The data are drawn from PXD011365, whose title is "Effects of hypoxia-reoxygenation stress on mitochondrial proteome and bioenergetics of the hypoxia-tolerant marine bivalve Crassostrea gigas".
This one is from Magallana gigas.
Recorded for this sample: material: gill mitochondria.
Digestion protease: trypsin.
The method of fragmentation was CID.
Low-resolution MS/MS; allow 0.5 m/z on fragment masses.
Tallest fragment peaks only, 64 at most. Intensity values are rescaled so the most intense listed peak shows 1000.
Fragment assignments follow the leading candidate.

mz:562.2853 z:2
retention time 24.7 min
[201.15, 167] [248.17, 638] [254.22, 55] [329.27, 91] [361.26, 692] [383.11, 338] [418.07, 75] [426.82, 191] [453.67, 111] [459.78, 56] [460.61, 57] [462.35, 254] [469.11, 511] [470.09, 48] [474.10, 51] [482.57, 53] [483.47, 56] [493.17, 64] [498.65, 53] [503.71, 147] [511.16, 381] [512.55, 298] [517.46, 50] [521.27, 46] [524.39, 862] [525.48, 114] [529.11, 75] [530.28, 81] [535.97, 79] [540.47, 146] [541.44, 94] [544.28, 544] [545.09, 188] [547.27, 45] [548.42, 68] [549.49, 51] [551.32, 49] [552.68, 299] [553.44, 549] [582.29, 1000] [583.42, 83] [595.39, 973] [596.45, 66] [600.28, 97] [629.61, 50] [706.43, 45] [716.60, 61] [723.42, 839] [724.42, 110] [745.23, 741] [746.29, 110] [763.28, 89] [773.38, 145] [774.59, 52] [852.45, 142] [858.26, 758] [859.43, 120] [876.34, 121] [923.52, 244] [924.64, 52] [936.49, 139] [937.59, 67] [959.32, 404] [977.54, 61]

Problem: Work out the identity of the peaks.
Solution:
b2	201.15
y2	248.17
b3-H2O	254.22
y3	361.26
b4-H2O	383.11
y7 2+	426.82
y8 2+	462.35
y4	524.39
y4 iso1	525.48
b5	529.11
parent-H2O 2+	553.44
b6-H2O	582.29
b6-H2O iso1	583.42
y5	595.39
y5 iso1	596.45
b6	600.28
y6-NH3	706.43
y6	723.42
y6 iso1	724.42
b7	763.28
y7	852.45
b8	876.34
y8	923.52
y8 iso1	924.64

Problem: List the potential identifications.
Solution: EAAEQAYITK
Est. probability: 99%